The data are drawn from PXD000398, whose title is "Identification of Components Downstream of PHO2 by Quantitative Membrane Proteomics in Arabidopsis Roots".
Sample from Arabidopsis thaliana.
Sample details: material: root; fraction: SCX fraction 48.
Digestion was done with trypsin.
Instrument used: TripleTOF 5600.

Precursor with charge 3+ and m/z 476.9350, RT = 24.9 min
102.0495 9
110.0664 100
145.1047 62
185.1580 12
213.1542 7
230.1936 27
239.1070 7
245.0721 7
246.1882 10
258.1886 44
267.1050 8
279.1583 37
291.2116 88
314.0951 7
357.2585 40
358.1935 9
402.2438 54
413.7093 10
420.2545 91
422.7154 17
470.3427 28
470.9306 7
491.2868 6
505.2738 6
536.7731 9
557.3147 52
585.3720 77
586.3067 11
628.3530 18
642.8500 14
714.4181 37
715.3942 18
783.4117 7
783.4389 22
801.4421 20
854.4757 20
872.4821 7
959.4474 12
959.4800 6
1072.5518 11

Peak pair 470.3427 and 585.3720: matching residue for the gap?
gap=115.0293; residue=aspartate (D); residue mass=115.0269

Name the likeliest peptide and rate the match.
[+144.1021]-IVLDESAHEK[+144.1021] [very high]

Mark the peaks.
b1 (258.1886); y3^2+ (279.1583); y1 (291.2116); b2 (357.2585); y5^2+ (358.1935); y2-18 (402.2438); y6-18^2+ (413.7093); y2 (420.2545); y6^2+ (422.7154); b3 (470.3427); parent-18^3+ (470.9306); b8^2+ (505.2738); y8^2+ (536.7731); y3 (557.3147); b4 (585.3720); y9^2+ (586.3067); y4 (628.3530); b5 (714.4181); y5 (715.3942); b6-18 (783.4389); b6 (801.4421); b7-18 (854.4757); b7 (872.4821); y7 (959.4474); y8 (1072.5518)

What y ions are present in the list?
y1, y2, y3, y4, y5, y6, y7, y8 and y9.

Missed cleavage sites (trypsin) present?
Count: 0.